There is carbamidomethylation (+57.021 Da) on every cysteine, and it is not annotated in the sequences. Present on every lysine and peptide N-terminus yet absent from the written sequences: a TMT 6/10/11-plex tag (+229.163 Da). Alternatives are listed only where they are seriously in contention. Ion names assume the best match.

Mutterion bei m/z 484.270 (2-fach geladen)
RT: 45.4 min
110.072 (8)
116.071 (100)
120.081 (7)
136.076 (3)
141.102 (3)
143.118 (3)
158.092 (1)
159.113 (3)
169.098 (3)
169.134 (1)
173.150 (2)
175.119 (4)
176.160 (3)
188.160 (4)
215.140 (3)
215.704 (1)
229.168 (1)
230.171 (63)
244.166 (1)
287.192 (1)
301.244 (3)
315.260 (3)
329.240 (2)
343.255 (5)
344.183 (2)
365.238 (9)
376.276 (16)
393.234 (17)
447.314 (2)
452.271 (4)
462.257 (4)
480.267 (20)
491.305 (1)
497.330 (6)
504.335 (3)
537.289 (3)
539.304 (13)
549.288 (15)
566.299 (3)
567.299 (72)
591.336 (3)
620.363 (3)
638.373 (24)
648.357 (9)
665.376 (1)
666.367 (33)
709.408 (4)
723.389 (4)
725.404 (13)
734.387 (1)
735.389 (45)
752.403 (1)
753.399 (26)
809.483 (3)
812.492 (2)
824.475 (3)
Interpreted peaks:
y(1) 116.071
y(2) 215.140
b(1) 393.234
b(2) 480.267
b(3) 567.299
b(4) 666.367
b(5) 753.399
b(2)-H2O 462.257
b(3)-H2O 549.288
b(4)-H2O 648.357
b(5)-H2O 735.389
a(1) 365.238
a(2) 452.271
a(3) 539.304
a(4) 638.373
a(5) 725.404
immonium Y 136.076
tag ion 230.171
Interpretation: YSSVSVP
Confidence in the match: 99%
Intensity explained: 80%
Cleavages seen: 6 of 6
From protein: Proteasome subunit beta type-5 (Psmb5, O55234)
Order not shown by the fragments: none

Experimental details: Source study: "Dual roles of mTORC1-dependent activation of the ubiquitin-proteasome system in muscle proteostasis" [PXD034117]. Material from Mus musculus was analysed. Proteomics of mouse muscle with chronic mTORC1 stimulation through muscle-specific Tsc1 deletion, with or without PKB/Akt stimulation, compared with controls. The study tests how mTORC1 drives ubiquitin-proteasome system stimulation and muscle atrophy. Sample conditions: material: skeletal muscle. Digestion of the proteins employed trypsin. Which instrument? Q Exactive HF.